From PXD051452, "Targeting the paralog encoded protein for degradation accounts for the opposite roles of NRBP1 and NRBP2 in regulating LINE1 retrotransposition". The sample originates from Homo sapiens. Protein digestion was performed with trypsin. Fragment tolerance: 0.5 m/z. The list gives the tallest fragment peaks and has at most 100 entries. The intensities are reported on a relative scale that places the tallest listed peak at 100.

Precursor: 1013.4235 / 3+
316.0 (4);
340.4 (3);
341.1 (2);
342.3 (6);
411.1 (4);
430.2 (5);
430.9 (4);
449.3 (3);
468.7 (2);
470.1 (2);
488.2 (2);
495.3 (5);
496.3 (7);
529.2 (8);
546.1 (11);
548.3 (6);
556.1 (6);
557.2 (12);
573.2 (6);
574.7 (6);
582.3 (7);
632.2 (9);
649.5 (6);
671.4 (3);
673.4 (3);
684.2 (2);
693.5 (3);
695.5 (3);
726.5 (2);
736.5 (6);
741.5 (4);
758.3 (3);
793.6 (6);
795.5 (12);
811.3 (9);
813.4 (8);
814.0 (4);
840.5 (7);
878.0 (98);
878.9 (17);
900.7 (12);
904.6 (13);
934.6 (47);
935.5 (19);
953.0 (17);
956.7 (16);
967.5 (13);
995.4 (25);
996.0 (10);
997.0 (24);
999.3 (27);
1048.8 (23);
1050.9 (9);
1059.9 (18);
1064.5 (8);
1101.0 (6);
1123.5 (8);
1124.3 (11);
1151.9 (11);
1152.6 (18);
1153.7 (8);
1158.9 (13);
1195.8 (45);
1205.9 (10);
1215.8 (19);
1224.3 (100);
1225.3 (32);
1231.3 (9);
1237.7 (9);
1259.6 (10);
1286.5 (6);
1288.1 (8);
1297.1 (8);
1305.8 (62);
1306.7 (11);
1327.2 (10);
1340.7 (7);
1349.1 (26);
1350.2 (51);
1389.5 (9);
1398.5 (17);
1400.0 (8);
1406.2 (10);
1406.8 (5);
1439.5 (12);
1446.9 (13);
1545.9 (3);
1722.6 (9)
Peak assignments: 495.3 y4; 582.3 y5 +S; 726.5 y7 +GS; 840.5 y9 +GG; 934.6 y21^2; 1059.9 y23^2 +SY; 1123.5 y25^2 +GA; 1151.9 y26^2 +G; 1195.8 y27^2 +S; 1224.3 y28^2 +G; 1305.8 y29^2 +Y; 1349.1 y30^2 +S; 1406.2 y31^2 +N; 956.7 y32^3 +G; 342.3 b4; 649.5 b7 +SYG; 1439.5 b16; 999.3 b22^2; 1446.9 b33^2; 411.1 b5-H2O; 632.2 b7-NH3
Matches:
- [Delta:H(2)C(2)]-SGGNSYGSGGASYNPGSHGGYGGGSGGGSSYQGK | 0.40
- none of these | 0.60
Precursor neutral mass: 3037.249 Da